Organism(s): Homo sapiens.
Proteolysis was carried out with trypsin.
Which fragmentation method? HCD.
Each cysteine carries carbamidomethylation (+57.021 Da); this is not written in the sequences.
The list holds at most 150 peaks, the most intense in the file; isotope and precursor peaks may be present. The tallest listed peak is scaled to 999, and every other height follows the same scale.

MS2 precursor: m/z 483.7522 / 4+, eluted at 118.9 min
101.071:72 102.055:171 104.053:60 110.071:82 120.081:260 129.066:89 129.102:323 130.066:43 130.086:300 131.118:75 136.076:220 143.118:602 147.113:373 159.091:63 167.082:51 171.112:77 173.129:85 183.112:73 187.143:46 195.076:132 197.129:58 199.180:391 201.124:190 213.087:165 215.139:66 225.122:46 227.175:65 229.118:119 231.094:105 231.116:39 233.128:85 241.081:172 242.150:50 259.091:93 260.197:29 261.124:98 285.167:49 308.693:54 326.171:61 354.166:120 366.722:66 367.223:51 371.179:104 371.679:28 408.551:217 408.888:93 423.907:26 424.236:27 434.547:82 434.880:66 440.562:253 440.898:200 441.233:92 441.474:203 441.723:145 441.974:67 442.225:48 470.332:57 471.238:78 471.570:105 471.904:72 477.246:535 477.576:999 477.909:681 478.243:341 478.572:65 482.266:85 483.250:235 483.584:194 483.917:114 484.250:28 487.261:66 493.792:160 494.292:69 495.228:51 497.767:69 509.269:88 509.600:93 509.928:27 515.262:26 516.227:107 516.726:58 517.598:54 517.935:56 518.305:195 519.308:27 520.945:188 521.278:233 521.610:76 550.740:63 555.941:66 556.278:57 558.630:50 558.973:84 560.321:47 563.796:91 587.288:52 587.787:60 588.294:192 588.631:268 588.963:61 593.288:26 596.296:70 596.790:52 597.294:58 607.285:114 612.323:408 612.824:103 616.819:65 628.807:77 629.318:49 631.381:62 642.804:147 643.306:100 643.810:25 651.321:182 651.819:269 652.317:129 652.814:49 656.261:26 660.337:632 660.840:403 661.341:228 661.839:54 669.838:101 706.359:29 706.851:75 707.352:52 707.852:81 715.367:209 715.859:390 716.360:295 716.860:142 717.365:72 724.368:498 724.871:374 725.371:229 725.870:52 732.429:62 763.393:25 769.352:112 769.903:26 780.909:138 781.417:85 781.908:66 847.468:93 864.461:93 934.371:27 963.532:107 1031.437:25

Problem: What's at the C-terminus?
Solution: It is lysine (K).

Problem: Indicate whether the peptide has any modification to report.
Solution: No, there is none to report.

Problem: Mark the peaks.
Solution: y(11)^2+ (660.34); y(12)^2+ (724.37); y(11)^2+ isotope (660.84); y(12)-NH3^2+ (715.86); y(12)^2+ isotope (724.87); y(1) (147.11); y(1)-H2O (129.10); y(1)-NH3 (130.09); y(12)-NH3^2+ isotope (716.36); y(11)-NH3^2+ (651.82); y(11)^3+ (440.56); y(13)^3+ isotope (521.28); y(12)^2+ 2nd isotope (725.37); y(11)^2+ 2nd isotope (661.34); y(12)-H2O^2+ (715.37); y(11)^3+ isotope (440.90); y(2)-NH3 (201.12); y(13)^3+ (520.95); b(2)-H2O (241.08); a(1) (102.06); y(8)^2+ (493.79); y(12)-NH3^2+ 2nd isotope (716.86); y(13)^2+ (780.91); y(11)-NH3^2+ isotope (652.32); b(3)-H2O (354.17); a(2) (231.09); b(2) (259.09); y(11)^3+ 2nd isotope (441.23); y(13)^2+ isotope (781.42); y(13)^3+ 2nd isotope (521.61); y(12)-NH3^2+ 3rd isotope (717.37); Q immonium (101.07); b(5)-NH3 (596.30); y(8)^2+ isotope (494.29); y(10)^2+ (616.82); M immonium (104.05); y(5)^2+ (308.69); y(11)^2+ 3rd isotope (661.84); y(12)^2+ 3rd isotope (725.87); y(14)^3+ (558.63); y(11)-NH3^2+ 2nd isotope (652.81)

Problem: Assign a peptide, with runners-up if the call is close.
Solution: EELIQSMDRVDREIAK (confidence 99%)